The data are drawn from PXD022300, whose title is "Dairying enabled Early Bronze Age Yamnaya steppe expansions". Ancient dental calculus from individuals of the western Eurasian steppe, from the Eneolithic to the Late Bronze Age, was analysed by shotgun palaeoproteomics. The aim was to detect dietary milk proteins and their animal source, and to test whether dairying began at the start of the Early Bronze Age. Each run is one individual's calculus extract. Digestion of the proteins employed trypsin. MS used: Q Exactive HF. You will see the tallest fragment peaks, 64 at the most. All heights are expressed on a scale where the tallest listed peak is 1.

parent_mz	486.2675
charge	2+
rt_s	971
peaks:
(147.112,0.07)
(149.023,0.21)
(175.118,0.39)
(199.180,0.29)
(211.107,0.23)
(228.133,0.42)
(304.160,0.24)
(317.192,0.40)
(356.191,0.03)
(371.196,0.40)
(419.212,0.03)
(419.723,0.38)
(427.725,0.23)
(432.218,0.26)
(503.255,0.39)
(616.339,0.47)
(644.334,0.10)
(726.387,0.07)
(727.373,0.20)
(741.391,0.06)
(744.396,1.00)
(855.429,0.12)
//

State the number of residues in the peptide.
A total of 9 residues.

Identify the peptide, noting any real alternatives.
VQQLADAAR - 99%

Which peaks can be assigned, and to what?
y1 (175.12), b2-NH3 (211.11), b2 (228.13), y3 (317.19), b3 (356.19), y8-H2O^2+ (427.73), y4 (432.22), y5 (503.26), y6 (616.34), y7-NH3 (727.37), y7 (744.40), y8-NH3 (855.43)

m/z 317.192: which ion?
The peak at m/z 317.192 is assigned to y3, which represents the last 3 residues (AAR), charge 1+.